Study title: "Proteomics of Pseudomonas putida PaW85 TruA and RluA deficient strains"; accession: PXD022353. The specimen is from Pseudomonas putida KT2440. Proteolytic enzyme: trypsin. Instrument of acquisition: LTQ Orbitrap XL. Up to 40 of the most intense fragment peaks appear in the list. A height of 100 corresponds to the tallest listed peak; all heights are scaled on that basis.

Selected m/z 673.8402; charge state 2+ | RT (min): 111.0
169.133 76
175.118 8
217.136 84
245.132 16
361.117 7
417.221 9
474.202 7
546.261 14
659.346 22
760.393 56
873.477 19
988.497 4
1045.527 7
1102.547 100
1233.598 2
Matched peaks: 175.118 is y1+ | 217.136 is a2+ | 245.132 is b2+ | 361.117 is internal-MGGD | 417.221 is y3+ | 474.202 is b5+ | 546.261 is y4+ | 659.346 is y5+ | 760.393 is y6+ | 873.477 is y7+ | 988.497 is y8+ | 1045.527 is y9+ | 1102.547 is y10+ | 1233.598 is y11+
Proposed sequence: LMGGDITLENQR [99%]
Formula: C55H95N17O20S
Mass error: -0.1 ppm
Matched intensity: 82%
Cleavages seen: 10 of 11
Species: Pseudomonas putida
Observed mass: 1345.666 Da
Stretches of unproven order: N10-Q11